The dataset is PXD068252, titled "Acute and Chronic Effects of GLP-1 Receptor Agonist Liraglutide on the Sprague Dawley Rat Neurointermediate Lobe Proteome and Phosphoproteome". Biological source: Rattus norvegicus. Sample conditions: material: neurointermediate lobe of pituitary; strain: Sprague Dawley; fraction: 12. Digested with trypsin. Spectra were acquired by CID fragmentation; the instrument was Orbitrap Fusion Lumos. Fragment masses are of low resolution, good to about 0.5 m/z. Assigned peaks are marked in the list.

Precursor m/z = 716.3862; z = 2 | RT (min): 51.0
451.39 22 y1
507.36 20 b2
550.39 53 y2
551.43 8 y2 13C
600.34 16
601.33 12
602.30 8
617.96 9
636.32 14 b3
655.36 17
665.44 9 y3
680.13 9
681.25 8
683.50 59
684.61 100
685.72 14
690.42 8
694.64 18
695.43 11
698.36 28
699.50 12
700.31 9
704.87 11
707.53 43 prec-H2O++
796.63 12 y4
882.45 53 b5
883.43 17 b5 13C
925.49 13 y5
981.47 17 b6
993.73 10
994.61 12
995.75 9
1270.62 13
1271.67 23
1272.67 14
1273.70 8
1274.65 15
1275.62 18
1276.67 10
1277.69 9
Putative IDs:
1. [+304.2071]-SDEMDVK[+304.2071] - confident, 99%
Formula: C48[13C]14H104N10[15N]4O21S | Monoisotopic mass: 1430.7572 Da | Intensity explained: 37% | Bonds covered: 5 of 6 | From protein: RCG25793 (rCG_25793, A6I1L2) | Position in protein: 40-46 | Stretches of unproven order: S1-D2